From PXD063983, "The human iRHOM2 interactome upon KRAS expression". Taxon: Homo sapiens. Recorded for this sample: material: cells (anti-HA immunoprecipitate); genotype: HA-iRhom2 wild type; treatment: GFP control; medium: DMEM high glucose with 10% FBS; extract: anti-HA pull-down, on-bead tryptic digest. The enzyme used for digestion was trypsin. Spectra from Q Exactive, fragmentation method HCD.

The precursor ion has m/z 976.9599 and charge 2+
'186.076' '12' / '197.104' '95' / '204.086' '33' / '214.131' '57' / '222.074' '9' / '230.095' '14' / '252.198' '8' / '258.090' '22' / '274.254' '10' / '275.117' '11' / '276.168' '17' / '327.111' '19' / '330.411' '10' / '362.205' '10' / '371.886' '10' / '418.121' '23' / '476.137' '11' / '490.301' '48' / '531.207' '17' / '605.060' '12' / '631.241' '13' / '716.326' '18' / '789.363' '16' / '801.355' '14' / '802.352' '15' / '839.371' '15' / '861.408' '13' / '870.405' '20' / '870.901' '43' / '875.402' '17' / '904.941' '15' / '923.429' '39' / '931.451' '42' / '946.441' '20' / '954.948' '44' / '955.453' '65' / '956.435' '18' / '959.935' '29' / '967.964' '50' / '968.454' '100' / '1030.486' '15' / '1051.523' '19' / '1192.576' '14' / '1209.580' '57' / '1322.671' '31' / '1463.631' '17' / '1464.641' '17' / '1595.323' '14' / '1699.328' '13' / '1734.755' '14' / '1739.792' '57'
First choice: GRPC(cam)C(cam)IGTKGSC(cam)EITTR - 99%
Calculated monoisotopic mass: 1951.9026 Da
Precursor error: +1.3 ppm
Explained intensity: 59%
From protein: Inactive rhomboid protein 2 (RHBDF2, Q6PJF5)
Taxon: Homo sapiens
Annotated peaks: precursor-NH3++ at 968.45, b2-NH3+ at 197.10, y15+ at 1739.79, y11+ at 1209.58, b2+ at 214.13, precursor-H2O++ at 967.96, y4+ at 490.30, y8+ at 923.43, y12+ at 1322.67, internal PC(cam)C(cam) at 418.12, internal PC(cam) at 258.09, y15++ at 870.41, y9+ at 1051.52, internal PC(cam)C(cam)I at 531.21, y2+ at 276.17, b13+ isotope at 1464.64, b13+ at 1463.63, b9+ at 1030.49, b15++ at 839.37, internal PC(cam)-CO at 230.10, b7+ at 801.36, y11-NH3+ at 1192.58, b5+ at 631.24, y15-H2O++ at 861.41